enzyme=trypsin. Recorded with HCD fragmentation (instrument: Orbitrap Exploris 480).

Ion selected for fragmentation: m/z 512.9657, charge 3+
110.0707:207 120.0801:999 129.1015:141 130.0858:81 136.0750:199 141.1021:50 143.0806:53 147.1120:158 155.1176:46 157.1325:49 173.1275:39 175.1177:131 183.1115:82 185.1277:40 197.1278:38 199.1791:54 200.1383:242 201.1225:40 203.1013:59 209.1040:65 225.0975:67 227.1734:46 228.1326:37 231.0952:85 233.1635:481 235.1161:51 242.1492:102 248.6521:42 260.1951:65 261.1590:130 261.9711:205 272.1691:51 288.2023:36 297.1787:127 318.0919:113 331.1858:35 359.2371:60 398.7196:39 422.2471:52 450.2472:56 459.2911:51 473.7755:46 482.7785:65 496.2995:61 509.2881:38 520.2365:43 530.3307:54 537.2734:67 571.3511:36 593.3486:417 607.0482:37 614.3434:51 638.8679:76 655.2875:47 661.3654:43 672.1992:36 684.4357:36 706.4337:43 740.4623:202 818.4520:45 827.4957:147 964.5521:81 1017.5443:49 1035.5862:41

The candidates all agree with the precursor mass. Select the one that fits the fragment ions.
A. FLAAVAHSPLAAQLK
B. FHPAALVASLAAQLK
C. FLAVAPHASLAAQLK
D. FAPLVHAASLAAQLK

A, which is FLAAVAHSPLAAQLK. Matched ions (b and y): 11 for A, 4 for B, 7 for C and 4 for D.

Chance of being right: 99%
Fragment matches:
  110.0707 imm(H)
  120.0801 imm(F)
  129.1015 y1-H2O
  130.0858 y1-NH3
  143.0806 int. AA
  147.1120 y1
  157.1325 int. LA-CO
  185.1277 int. LA
  209.1040 int. AH
  225.0975 int. HS
  233.1635 a2
  242.1492 int. QL
  260.1951 y2
  261.1590 b2
  459.2911 y4
  473.7755 y9-H2O++
  482.7785 y9++
  509.2881 y10-H2O++
  530.3307 y5
  638.8679 y13++
  740.4623 y7
  827.4957 y8
  964.5521 y9
  1035.5862 y10